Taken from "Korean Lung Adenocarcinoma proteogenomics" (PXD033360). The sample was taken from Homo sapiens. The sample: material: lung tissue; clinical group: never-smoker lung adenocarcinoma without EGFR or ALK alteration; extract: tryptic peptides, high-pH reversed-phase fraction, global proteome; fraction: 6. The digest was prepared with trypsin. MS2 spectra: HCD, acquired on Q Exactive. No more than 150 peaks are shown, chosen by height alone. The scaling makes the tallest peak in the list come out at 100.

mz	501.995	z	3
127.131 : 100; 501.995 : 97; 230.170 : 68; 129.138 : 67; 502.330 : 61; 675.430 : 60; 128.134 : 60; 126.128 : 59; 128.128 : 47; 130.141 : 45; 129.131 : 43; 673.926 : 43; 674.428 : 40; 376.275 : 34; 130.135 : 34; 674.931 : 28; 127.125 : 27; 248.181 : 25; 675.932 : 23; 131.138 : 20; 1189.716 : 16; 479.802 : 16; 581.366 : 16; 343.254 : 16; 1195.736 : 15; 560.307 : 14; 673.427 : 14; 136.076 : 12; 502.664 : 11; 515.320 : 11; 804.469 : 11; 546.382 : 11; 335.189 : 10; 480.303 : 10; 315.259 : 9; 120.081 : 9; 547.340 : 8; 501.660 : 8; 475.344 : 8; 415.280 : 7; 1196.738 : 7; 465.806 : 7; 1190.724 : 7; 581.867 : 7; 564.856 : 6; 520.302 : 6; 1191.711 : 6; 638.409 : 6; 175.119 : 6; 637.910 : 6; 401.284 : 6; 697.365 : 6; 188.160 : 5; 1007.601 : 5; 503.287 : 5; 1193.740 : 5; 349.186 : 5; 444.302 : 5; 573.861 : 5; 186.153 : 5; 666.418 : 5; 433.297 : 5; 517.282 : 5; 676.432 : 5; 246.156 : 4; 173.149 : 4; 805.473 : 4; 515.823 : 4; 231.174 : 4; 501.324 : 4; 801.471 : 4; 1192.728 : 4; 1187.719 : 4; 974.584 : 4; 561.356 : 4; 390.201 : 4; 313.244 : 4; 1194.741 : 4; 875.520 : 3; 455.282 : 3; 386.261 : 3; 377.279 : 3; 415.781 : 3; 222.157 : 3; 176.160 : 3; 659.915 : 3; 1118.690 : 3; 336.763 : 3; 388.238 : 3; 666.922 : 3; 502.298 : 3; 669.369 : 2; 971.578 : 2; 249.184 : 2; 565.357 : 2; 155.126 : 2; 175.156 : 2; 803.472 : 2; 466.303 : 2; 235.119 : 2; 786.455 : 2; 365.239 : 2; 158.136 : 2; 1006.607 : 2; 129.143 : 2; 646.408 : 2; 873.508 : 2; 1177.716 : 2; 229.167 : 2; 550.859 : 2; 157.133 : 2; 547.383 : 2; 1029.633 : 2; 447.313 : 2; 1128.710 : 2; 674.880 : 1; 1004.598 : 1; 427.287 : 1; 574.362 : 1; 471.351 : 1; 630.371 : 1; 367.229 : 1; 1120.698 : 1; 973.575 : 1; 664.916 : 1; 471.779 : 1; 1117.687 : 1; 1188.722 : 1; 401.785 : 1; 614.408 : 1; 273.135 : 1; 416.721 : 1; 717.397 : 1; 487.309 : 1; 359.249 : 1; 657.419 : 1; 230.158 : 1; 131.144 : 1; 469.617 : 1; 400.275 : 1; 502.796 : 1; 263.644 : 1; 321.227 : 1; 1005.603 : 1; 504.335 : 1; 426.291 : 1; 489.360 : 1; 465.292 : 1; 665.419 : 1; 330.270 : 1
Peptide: [+229.1629]-IK[+229.1629]EEAVK[+229.1629]
Probability correct: 0.98
Modified residues: a TMT 6/10/11-plex tag on the N-terminus, a TMT 6/10/11-plex tag on K2 and a TMT 6/10/11-plex tag on K7
Chemical formula: C60[13C]12H125N12[15N]3O18
Calculated mass: 1502.9641 Da
Matched intensity: 65%
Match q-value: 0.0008
Protein: Ribosomal L1 domain-containing protein 1 (RSL1D1, O76021)
Position in protein: 434-440
Order taken from the database: none
Assigned peaks:
126.128  reporter ion
127.125  reporter ion
127.131  reporter ion
128.128  reporter ion
128.134  reporter ion
129.131  reporter ion
129.138  reporter ion
129.143  reporter ion
130.135  reporter ion
130.141  reporter ion
131.138  reporter ion
131.144  reporter ion
230.170  intact tag
231.174  intact tag isotope
315.259  a1+
343.254  b1+
359.249  y1-NH3+
376.275  y1+
377.279  y1+ isotope
415.280  b3++
415.781  b3++ isotope
475.344  y2+
479.802  b4++
480.303  b4++ isotope
501.995  parent+++
502.330  parent+++ isotope
502.664  parent+++ 2nd isotope
515.320  b5++
515.823  b5++ isotope
546.382  y3+
547.383  y3+ isotope
564.856  b6++
565.357  b6++ isotope
581.366  y6++
581.867  y6++ isotope
657.419  y4-H2O+
675.430  y4+
676.432  y4+ isotope
786.455  y5-H2O+
804.469  y5+
805.473  y5+ isotope
1029.633  b5+
1128.710  b6+